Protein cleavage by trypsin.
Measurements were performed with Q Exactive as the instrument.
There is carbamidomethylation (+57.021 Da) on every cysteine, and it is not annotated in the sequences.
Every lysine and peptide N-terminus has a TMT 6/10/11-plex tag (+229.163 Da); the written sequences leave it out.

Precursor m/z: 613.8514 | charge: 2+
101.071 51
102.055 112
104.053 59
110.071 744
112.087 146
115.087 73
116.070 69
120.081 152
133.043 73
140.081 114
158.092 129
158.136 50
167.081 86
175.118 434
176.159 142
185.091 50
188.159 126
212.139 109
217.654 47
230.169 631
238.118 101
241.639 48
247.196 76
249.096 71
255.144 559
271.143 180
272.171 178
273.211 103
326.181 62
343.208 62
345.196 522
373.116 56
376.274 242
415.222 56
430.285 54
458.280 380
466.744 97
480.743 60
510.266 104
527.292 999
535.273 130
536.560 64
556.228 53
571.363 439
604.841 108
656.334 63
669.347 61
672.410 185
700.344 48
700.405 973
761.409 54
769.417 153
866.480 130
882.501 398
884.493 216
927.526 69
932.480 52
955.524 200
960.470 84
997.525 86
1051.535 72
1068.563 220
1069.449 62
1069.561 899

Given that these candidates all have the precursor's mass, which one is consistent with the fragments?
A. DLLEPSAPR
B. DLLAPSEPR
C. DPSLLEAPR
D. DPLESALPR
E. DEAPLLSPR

A. b and y ions matched to peaks: 13 for A, 9 for B, 7 for C, 5 for D and 5 for E.

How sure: 99%
What each peak is:
Imm-E: 102.055
Imm-R-NH3: 112.087
y1-NH3: 158.092
internal PS-H2O: 167.081
y1: 175.118
internal PS: 185.091
whole tag: 230.169
y2-NH3: 255.144
y2: 272.171
y3-NH3: 326.181
y3: 343.208
b1: 345.196
a2: 430.285
b2: 458.280
y5-NH3: 510.266
y5: 527.292
b3: 571.363
precursor-H2O++: 604.841
y6: 656.334
a4: 672.410
b4: 700.405
y7: 769.417
b6-H2O: 866.480
y8: 882.501
b6: 884.493
a7: 927.526
b7: 955.524